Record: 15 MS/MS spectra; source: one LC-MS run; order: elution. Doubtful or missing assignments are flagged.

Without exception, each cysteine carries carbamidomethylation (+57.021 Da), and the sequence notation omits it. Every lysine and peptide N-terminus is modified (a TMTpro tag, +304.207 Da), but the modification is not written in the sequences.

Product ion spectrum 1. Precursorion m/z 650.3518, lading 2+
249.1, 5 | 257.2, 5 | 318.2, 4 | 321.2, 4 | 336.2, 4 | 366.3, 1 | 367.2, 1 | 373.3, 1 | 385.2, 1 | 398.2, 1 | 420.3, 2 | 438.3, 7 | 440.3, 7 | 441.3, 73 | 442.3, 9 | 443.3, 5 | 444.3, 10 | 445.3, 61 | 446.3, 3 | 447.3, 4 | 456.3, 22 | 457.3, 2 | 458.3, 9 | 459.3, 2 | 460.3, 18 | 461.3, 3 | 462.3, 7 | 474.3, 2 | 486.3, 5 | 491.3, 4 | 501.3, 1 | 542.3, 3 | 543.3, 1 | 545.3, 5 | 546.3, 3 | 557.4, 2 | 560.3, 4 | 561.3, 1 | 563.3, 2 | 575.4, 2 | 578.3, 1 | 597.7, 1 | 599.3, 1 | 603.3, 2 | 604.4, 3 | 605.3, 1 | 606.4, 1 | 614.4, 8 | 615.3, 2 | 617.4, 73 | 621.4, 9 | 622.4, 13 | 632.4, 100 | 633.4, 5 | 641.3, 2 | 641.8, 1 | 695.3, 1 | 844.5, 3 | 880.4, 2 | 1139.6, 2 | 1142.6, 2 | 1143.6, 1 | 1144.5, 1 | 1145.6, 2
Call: not identified

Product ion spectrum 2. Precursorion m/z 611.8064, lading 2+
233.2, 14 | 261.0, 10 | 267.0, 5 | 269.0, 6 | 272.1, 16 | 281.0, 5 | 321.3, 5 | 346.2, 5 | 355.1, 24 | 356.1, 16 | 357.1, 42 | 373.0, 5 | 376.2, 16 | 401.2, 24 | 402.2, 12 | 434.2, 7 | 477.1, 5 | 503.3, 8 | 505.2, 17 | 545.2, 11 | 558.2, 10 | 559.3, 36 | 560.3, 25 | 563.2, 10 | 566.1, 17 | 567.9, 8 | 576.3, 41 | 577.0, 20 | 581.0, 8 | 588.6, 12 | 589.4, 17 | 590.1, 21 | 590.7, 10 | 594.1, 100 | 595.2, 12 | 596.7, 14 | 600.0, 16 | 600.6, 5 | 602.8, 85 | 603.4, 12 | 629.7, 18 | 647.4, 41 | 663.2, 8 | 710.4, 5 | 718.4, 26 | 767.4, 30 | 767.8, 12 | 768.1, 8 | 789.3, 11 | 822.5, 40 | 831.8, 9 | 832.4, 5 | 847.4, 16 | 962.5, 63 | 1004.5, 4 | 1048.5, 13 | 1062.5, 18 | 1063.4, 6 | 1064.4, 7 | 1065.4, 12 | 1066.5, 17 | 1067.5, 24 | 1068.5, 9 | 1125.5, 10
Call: unassigned

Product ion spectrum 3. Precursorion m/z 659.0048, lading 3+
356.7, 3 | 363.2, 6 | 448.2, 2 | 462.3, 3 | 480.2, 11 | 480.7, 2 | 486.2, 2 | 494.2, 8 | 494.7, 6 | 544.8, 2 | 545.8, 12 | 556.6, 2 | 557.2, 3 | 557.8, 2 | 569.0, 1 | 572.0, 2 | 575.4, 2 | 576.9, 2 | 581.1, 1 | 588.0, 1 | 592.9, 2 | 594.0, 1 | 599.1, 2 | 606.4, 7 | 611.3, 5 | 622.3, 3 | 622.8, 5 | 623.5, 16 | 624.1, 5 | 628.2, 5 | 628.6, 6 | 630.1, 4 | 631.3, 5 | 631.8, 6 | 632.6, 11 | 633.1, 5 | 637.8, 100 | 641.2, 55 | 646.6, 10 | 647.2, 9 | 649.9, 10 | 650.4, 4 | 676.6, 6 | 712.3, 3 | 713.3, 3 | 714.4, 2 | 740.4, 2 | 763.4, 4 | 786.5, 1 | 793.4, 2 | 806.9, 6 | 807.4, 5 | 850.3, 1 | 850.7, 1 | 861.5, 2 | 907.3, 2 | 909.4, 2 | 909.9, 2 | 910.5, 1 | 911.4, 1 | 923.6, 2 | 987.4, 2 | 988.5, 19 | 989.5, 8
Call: QAAAM[+15.9949]GHPQLATDTSR 80%
What each peak is: y3 at 363.2, y6 at 650.4, y7 at 763.4, y9 at 988.5, b3 at 575.4, b4 at 646.6, b7(2+) at 494.2, b13(2+) at 806.9, y9 iso1 at 989.5

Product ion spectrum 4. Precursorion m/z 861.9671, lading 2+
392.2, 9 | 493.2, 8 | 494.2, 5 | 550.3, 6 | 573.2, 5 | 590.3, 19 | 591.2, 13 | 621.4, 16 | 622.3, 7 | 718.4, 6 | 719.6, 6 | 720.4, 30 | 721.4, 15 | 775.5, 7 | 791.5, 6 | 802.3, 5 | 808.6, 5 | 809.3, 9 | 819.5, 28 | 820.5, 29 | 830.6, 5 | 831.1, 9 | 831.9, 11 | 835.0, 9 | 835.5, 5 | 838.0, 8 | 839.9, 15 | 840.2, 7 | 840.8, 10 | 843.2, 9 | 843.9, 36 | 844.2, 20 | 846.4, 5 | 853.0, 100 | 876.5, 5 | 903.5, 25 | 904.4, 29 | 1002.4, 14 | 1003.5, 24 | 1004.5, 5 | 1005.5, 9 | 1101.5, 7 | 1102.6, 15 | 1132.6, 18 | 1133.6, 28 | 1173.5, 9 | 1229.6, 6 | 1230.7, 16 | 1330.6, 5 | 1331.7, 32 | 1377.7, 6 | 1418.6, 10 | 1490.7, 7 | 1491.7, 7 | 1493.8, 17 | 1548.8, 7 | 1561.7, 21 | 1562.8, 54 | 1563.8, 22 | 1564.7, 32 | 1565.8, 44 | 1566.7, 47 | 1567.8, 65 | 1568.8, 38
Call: none found

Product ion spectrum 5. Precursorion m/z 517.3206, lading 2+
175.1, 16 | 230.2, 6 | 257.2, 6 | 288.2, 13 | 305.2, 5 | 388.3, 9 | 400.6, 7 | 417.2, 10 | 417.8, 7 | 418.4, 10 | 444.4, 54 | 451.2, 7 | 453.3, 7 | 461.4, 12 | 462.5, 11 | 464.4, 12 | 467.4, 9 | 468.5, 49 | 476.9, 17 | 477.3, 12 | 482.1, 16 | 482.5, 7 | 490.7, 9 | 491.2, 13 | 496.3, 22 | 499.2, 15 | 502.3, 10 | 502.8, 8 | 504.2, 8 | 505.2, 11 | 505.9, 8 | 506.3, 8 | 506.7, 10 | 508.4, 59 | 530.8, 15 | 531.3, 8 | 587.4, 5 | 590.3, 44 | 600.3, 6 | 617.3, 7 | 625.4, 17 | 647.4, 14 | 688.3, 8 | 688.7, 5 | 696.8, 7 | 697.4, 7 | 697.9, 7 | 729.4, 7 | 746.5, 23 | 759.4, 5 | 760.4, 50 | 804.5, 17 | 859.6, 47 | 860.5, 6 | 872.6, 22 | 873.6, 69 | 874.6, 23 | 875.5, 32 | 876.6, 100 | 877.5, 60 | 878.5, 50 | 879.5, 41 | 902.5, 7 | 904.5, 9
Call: GVEGLVR 65%
What each peak is: y1 at 175.1, y4 at 444.4, b2 at 461.4, b3 at 590.3, b4 at 647.4, b5 at 760.4, b6 at 859.6, y2-NH3 at 257.2, p-H2O(2+) at 508.4, b6 iso1 at 860.5

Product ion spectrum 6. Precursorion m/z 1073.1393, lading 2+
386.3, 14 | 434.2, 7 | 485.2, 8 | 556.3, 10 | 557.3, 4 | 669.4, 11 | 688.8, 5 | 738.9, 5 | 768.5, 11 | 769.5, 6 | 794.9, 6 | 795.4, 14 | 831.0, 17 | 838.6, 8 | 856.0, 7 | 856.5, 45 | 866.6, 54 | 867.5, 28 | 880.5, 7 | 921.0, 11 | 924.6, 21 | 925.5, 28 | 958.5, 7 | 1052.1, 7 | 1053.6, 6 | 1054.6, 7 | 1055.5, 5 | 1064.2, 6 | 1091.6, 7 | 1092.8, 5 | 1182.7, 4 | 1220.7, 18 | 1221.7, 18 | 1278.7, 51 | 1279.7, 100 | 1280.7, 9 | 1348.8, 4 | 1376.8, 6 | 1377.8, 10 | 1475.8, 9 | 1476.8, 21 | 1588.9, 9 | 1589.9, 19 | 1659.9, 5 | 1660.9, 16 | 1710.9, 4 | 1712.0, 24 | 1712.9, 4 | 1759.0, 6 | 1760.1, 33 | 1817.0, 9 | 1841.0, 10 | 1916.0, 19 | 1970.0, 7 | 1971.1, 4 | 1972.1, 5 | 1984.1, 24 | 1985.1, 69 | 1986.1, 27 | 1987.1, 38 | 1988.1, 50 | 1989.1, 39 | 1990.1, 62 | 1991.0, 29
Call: not identified

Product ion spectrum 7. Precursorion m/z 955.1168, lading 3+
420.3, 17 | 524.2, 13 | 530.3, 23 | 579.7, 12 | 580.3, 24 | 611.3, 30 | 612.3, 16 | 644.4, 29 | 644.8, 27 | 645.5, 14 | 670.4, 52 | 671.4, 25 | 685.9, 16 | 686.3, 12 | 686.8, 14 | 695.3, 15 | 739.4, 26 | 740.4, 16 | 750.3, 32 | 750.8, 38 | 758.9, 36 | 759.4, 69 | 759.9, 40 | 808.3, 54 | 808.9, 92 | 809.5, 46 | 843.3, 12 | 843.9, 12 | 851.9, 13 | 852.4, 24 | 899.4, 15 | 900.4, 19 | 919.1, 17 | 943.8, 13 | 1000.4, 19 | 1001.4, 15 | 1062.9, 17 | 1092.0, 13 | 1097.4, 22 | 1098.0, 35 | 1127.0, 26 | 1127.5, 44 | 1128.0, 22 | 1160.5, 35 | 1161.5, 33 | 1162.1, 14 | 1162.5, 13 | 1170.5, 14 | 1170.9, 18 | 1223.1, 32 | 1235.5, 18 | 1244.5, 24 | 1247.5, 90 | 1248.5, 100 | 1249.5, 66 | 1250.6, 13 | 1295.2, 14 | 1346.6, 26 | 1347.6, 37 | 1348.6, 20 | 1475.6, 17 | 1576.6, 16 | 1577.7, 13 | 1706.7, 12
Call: none found

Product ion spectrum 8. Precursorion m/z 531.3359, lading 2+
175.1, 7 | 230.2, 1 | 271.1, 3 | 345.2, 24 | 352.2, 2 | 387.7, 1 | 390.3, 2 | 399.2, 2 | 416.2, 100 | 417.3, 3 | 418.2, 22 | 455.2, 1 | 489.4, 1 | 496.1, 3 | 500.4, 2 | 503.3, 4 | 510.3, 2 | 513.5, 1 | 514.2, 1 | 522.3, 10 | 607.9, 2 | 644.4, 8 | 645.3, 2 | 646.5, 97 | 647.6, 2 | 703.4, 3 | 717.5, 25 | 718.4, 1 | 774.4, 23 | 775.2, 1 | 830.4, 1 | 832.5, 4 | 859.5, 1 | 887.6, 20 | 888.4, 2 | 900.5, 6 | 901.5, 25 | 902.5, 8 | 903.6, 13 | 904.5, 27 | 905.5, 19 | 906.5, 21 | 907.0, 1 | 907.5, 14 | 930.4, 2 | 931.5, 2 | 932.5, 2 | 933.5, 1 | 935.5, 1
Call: LIDGAIR 70%
What each peak is: y1 at 175.1, y4 at 416.2, y6 at 644.4, b1 at 418.2, b3 at 646.5, b4 at 703.4, b5 at 774.4, b6 at 887.6, y2-NH3 at 271.1, a2 at 503.3, p-H2O(2+) at 522.3, y4 iso1 at 417.3, y6 iso1 at 645.3, b3 iso1 at 647.6, b6 iso1 at 888.4

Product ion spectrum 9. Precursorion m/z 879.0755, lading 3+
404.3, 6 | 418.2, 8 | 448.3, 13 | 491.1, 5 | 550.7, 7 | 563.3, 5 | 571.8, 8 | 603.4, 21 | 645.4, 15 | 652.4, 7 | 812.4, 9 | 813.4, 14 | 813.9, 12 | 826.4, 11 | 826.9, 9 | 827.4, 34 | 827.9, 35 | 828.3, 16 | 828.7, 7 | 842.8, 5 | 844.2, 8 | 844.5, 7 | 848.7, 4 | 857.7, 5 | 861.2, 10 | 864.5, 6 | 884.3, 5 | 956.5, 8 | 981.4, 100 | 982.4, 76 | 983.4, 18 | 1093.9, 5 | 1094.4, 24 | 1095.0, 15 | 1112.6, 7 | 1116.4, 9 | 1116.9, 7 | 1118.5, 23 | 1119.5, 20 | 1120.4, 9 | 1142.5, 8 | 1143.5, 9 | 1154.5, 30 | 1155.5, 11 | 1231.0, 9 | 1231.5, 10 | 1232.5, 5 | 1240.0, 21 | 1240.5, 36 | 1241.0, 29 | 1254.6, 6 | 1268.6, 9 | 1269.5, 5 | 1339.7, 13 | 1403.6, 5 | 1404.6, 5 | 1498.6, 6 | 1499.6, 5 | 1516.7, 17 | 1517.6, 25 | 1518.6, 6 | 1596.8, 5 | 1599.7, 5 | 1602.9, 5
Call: unassigned

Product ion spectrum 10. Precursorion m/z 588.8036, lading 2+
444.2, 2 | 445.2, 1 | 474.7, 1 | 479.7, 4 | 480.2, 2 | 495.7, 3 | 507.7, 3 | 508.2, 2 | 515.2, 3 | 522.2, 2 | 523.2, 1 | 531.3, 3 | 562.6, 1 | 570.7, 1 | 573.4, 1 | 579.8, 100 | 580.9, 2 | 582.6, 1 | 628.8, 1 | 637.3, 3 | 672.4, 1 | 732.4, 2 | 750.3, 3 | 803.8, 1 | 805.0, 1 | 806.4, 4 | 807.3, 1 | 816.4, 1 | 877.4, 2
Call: unknown

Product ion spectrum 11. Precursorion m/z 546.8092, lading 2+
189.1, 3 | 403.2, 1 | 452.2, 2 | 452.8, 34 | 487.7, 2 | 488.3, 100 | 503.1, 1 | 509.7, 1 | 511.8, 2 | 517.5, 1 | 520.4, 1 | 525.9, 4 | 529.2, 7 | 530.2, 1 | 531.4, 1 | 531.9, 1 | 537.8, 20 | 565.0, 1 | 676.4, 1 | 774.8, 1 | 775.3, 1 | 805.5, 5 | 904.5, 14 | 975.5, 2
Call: ELEEVAV 85%
Modifications: only the fixed ones
Mass error: +0.3 ppm
Protein: ABC-type xenobiotic transporter (KY5_2255, A0A291Q705)
Position in protein: 344-350
Order not shown by the fragments: E1-E3, A6-V7
What each peak is: y2 at 189.1, b3 at 676.4, b4 at 805.5, b5 at 904.5, p-H2O(2+) at 537.8

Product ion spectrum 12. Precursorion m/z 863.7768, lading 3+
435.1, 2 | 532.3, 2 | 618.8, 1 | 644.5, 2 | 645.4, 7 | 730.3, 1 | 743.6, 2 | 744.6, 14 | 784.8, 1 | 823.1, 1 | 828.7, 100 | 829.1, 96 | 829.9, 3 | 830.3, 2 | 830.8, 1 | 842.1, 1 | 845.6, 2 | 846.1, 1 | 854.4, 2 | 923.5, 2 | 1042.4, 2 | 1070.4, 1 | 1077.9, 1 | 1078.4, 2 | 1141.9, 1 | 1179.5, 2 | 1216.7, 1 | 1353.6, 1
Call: no peptide assigned

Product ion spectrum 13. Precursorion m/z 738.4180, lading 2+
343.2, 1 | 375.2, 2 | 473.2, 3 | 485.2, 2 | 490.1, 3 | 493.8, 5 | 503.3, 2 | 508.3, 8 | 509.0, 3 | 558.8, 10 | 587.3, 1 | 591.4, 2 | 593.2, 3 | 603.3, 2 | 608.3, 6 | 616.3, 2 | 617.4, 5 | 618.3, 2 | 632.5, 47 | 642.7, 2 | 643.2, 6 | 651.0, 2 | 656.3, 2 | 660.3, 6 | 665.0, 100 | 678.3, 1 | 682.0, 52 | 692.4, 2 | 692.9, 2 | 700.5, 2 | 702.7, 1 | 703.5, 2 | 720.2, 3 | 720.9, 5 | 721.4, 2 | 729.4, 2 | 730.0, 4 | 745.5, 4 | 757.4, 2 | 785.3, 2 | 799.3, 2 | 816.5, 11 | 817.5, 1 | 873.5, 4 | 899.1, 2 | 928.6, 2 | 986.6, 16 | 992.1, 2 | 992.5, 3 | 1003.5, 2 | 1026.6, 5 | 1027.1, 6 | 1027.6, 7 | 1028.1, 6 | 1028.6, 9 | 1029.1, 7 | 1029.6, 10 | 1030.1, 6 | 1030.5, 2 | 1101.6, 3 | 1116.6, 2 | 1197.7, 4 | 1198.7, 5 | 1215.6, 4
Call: not identified

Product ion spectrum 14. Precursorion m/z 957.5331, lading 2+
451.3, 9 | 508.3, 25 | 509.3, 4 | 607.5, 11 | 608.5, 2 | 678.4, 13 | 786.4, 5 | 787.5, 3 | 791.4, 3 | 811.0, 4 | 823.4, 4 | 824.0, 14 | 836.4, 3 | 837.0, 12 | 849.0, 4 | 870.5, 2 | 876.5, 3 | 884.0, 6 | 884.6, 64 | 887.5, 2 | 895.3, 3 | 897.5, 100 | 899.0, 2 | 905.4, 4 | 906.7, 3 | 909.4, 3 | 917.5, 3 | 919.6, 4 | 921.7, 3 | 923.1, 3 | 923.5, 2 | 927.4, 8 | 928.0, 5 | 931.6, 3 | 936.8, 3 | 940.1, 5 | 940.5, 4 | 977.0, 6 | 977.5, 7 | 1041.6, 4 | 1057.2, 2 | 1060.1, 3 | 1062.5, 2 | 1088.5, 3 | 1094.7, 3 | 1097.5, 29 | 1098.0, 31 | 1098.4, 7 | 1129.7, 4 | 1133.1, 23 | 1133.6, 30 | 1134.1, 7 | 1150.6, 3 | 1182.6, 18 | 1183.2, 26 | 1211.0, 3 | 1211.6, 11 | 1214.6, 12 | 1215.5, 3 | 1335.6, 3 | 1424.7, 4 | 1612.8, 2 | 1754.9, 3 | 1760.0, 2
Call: no confident match

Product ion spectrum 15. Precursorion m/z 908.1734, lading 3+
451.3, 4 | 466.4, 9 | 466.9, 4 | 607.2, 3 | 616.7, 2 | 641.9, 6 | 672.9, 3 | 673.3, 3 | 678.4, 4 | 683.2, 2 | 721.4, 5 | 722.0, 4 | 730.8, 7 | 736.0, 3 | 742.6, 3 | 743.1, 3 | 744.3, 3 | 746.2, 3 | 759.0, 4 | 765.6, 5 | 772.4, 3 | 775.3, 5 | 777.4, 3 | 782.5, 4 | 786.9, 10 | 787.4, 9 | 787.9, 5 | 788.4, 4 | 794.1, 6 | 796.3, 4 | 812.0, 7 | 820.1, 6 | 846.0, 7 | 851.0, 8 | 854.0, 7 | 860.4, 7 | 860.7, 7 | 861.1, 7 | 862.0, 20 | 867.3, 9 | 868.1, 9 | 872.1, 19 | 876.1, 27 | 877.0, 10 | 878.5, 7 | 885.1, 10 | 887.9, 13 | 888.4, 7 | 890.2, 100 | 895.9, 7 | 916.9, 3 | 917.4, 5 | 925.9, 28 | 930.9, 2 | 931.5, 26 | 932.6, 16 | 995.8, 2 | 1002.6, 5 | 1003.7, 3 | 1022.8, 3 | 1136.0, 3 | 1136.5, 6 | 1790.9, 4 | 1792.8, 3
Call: not identified

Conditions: This sample is of Streptomyces formicae origin. Conditions of this sample: material: whole-cell biomass; medium: SFM agar; time: 5 days growth. Digestion was done with trypsin. Instrument: Orbitrap Eclipse (fragmentation by CID). Fragments were measured at unit resolution, so match them within 0.5 m/z.